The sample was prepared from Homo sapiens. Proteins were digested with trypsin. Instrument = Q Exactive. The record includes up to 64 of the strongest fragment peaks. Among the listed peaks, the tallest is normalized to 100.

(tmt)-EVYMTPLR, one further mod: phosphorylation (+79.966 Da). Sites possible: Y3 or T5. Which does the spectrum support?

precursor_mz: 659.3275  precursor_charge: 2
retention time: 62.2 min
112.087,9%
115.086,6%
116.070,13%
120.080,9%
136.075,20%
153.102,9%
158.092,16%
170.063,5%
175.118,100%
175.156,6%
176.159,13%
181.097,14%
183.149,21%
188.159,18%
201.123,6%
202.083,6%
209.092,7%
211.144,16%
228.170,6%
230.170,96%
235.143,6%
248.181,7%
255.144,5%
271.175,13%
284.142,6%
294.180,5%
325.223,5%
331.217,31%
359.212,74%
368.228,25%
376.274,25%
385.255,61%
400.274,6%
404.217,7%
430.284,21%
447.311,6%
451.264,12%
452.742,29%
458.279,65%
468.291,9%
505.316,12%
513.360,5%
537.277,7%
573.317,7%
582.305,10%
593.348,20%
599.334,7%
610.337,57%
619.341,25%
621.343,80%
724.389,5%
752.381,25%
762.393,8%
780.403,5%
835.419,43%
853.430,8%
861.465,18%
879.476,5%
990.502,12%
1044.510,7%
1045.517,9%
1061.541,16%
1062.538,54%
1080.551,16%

When tested against b3 at 621.343 and b4 at 752.381, the placement at T5 holds and the placement at Y3 does not. site: T5 | peptide: (tmt)-EVYMT(ph)PLR.

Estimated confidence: 99%
What each peak is:
112.09: immonium R-NH3
136.08: immonium Y
158.09: y1-NH3
175.12: y1
183.15: int(PL-CO)
211.14: int(PL)
230.17: whole tag
271.18: y2-NH3
331.22: a1
359.21: b1
368.23: y3-NH3
385.26: y3
430.28: a2
458.28: b2
468.29: y4-H3PO4
593.35: a3
599.33: y5-H3PO4
610.34: precursor-H3PO4²⁺
621.34: b3
724.39: a4
752.38: b4
762.39: y6-H3PO4
835.42: b5-H3PO4
861.47: y7-H3PO4